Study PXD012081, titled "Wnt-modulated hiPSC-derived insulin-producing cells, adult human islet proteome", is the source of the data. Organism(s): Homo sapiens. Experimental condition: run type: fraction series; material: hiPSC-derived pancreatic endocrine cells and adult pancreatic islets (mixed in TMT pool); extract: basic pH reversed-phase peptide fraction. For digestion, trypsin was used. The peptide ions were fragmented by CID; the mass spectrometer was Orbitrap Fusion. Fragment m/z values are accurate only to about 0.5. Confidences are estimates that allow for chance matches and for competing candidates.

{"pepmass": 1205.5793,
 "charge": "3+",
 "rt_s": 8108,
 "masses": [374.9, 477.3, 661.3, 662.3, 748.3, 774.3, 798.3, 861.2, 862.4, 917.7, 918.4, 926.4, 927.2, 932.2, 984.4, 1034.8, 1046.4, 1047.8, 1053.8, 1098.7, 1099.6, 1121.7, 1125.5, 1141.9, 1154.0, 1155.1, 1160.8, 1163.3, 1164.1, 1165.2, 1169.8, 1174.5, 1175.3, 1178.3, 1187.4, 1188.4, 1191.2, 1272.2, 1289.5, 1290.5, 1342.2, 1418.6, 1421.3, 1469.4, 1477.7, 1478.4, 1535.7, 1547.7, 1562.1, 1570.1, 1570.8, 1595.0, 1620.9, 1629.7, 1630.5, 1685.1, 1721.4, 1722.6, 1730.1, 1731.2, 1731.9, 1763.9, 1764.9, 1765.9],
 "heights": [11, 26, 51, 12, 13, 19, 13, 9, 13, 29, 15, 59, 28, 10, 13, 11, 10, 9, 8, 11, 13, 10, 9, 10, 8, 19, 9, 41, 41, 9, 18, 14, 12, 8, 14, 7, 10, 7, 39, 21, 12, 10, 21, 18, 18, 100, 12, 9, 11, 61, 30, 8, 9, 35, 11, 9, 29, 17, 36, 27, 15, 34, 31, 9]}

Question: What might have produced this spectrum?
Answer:
1) [TMT6plex]-QGMDLSANQDEETDQETFQLEIDRDTK[TMT6plex] (secure, 99%)

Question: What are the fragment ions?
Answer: [(1570.1, "b25(2+)"), (926.4, "y13(2+)"), (661.3, "b4"), (1163.3, "y17(2+)"), (1289.5, "b10"), (1629.7, "y26(2+)"), (1763.9, "b14"), (1764.9, "b14+i"), (917.7, "y13-H2O(2+)"), (477.3, "y2"), (1421.3, "y22(2+)"), (1290.5, "b10+i"), (774.3, "b5"), (1477.7, "y23(2+)"), (1174.5, "b9"), (984.4, "y14(2+)"), (748.3, "y4"), (862.4, "y12(2+)"), (1175.3, "b9+i"), (1342.2, "y20(2+)"), (662.3, "b4+i"), (1535.7, "y24(2+)"), (374.9, "y4(2+)"), (1034.8, "y15(2+)"), (1046.4, "b8"), (1418.6, "b11"), (1547.7, "b12"), (1595.0, "y11")]

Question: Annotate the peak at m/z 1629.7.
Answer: Ion y26(2+) is the peak at m/z 1629.7: the last 26 residues (GMDLSANQDEETDQETFQLEIDRDTK), charge 2+.

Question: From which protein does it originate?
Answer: Fascin (FSCN1, Q16658), residues 277 to 303.

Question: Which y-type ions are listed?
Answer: y2, y4, y11, y12, y13, y14, y15, y17, y20, y22, y23, y24 and y26.

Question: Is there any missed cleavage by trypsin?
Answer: Missed sites: 1, after R24.